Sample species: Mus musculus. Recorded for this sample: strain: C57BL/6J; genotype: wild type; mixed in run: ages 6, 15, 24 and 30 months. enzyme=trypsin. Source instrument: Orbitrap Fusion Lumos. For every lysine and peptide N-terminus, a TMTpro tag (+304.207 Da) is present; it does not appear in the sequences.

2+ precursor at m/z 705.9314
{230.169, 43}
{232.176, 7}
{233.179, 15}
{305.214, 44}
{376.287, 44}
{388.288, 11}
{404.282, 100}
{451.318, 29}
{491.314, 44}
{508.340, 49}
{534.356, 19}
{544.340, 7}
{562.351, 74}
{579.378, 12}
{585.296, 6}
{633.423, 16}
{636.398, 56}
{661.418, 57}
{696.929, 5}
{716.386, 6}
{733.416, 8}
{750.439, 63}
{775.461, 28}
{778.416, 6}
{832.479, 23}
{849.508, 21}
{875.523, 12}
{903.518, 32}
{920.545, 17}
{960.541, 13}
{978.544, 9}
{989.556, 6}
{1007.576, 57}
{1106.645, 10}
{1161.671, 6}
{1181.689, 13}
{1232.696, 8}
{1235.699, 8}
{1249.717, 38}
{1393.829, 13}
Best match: VSAVNGAGK
Posterior probability: 0.99
Modifications: only the fixed ones | Formula: C49[13C]14H109N13[15N]4O18 | Theoretical neutral mass: 1409.8488 Da | Mass error: -0.4 ppm | Share of listed intensity explained: 80% | Bond coverage: 8 of 8 | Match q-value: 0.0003 | Protein match: Titin (Ttn, A2ASS6)
Interpreted peaks:
305.21 tag ion
376.29 a1
404.28 b1
451.32 y1
491.31 b2
508.34 y2
534.36 a3
544.34 b3-H2O
562.35 b3
579.38 y3
633.42 a4
636.40 y4
661.42 b4
696.93 prec-H2O²⁺
733.42 y5-NH3
750.44 y5
775.46 b5
832.48 b6
849.51 y6
875.52 a7
903.52 b7
920.55 y7
960.54 b8
1007.58 y8